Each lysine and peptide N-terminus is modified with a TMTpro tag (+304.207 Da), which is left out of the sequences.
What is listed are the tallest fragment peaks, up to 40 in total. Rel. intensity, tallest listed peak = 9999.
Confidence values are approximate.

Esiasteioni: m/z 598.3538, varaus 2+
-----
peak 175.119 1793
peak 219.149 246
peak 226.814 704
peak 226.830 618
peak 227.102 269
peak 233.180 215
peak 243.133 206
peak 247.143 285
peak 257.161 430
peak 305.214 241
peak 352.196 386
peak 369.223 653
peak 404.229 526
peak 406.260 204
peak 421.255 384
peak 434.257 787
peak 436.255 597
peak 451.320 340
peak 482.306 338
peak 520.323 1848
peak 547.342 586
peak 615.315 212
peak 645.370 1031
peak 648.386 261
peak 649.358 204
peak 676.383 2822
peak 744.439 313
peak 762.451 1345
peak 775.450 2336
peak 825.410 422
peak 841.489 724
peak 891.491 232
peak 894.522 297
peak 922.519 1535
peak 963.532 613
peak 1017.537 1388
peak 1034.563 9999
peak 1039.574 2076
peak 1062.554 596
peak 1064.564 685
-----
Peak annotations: y1 +R at 175.119; y3 +FV at 421.255; y4 +V at 520.323; y6 +LE at 762.451; b1 +E at 434.257; b2 +L at 547.342; b3 +E at 676.383; b4 +V at 775.450; b5 +F at 922.519; y2-NH3 at 257.161; y3-NH3 at 404.229; y6-H2O at 744.439; a1 at 406.260; a3 at 648.386; a5 at 894.522; whole tag at 305.214
Top hit: ELEVFVR
Chance of being right: 99%
Mods: only the fixed ones; Elemental formula: C49[13C]7H91N11[15N]2O15; Theoretical neutral mass: 1194.6933 Da; Bond coverage: 6 of 6
Probable co-eluting peptide: MYPEEPVYLPPR, charge 3, m/z 598.99; its peaks: y3 at 369.223; y4 at 482.306; y5 at 645.370; b4 at 825.410; y7 at 841.489

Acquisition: Proteolysis was carried out with trypsin. Analysis was carried out on Orbitrap Fusion Lumos.